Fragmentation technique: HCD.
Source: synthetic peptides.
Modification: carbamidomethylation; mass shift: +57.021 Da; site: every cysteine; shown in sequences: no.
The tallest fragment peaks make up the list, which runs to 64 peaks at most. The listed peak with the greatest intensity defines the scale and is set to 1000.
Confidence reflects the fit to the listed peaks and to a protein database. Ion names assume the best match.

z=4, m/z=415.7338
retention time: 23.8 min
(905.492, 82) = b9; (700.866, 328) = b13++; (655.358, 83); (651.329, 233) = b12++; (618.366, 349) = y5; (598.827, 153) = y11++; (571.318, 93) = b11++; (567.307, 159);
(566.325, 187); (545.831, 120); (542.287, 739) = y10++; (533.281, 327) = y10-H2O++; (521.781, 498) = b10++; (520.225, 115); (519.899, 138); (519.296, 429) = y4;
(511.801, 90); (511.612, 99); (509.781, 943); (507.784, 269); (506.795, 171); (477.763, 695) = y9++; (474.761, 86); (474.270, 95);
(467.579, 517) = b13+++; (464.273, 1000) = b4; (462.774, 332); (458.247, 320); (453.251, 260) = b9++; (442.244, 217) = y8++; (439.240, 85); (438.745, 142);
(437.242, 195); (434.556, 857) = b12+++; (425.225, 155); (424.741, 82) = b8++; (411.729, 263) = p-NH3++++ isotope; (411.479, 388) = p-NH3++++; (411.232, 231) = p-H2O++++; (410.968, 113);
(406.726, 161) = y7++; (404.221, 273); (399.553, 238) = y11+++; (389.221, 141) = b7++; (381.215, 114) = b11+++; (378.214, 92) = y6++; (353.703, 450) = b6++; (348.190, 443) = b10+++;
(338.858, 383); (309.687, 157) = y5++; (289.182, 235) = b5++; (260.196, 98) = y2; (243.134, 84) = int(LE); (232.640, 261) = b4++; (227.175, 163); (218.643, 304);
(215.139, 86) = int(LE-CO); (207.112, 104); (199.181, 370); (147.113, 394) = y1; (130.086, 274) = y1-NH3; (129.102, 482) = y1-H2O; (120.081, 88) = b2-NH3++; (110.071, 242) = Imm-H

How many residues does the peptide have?
Residue count: 15.

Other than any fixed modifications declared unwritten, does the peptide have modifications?
No.

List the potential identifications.
1. VRAHLEAAGHVCVLK, 0.99

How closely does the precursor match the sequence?
Theoretical m/z 415.7332; mass error +1.3 ppm.

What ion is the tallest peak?
The annotation at m/z 464.273 is b4, which stands for the first 4 residues (VRAH), charge 1+.

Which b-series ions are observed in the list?
b4, b5, b6, b7, b8, b9, b10, b11, b12 and b13.